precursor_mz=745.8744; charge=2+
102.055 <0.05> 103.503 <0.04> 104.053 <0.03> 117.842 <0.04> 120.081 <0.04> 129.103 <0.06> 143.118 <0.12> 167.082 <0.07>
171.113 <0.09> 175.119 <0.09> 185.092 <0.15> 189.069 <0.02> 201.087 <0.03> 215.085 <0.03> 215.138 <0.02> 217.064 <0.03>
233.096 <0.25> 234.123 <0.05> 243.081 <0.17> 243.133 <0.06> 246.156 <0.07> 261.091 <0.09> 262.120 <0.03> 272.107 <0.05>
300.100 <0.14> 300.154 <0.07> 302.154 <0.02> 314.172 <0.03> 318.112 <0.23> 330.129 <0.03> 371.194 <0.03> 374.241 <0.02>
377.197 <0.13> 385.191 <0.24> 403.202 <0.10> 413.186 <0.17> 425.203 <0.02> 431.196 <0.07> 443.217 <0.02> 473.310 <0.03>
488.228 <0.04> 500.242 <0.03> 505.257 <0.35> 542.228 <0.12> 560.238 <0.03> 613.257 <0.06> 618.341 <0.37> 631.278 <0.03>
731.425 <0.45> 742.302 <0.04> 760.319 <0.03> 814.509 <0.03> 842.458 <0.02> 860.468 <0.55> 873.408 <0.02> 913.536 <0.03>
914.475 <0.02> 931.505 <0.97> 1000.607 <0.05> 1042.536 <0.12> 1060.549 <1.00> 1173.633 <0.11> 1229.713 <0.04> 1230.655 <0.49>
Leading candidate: EMGLEAELIQMAR
Match confidence: very high
Close rivals: none
PTMs: none
Elemental formula: C62H107N17O21S2
Calculated monoisotopic mass: 1489.7269 Da
Intensity explained: 85%
Backbone bonds with an ion: 11 of 12
Source protein: Pyridoxal 5'-phosphate synthase subunit PdxS (pdxS, Q6M115)
Location: 179-191
Species: Methanococcus maripaludis
Order taken from the database: E1-M2
Matched peaks:
- y1, 175.119
- y2, 246.156
- y3, 377.197
- y4, 505.257
- y5, 618.341
- y6, 731.425
- y7, 860.468
- y8, 931.505
- y9, 1060.549
- y10, 1173.633
- y11, 1230.655
- b2, 261.091
- b3, 318.112
- b4, 431.196
- b5, 560.238
- b6, 631.278
- b7, 760.319
- b8, 873.408
- y4-NH3, 488.228
- y7-H2O, 842.458
- y8-NH3, 914.475
- y9-H2O, 1042.536
- b2-H2O, 243.081
- b3-H2O, 300.100
- b4-H2O, 413.186
- b5-H2O, 542.228
- a1, 102.055
- a2, 233.096
- a4, 403.202
- internal-GL-CO, 143.118
- internal-GL, 171.113
- internal-MG, 189.069
- internal-EA, 201.087
- internal-LE-CO, 215.138
- internal-LE, 243.133
- internal-GLE, 300.154
- internal-MGL, 302.154
- internal-LEA, 314.172
- internal-EAE, 330.129
- internal-GLEA, 371.194
- internal-LEAE, 443.217
- imm(M), 104.053
Another precursor seems to contribute: NFTQSVDLIVNLK, 2+, precursor 745.92. Ions: b2 262.120, y3 374.241, y4 473.310, y7 814.509, y9 1000.607, y11 1229.713

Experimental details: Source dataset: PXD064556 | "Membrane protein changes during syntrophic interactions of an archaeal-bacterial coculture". Species in the dataset: Nitratidesulfovibrio vulgaris str. Hildenborough and Methanococcus maripaludis S2. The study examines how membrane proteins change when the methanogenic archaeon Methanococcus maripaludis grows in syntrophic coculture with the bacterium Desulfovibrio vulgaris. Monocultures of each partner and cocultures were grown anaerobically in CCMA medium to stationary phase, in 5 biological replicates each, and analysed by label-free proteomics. Conditions of this sample: treatment: monoculture; material: whole cells; medium: CCMA medium, anaerobic, 37 °C; time: stationary phase. Enzyme used for proteolysis: trypsin. These are HCD spectra acquired on Orbitrap Exploris 480.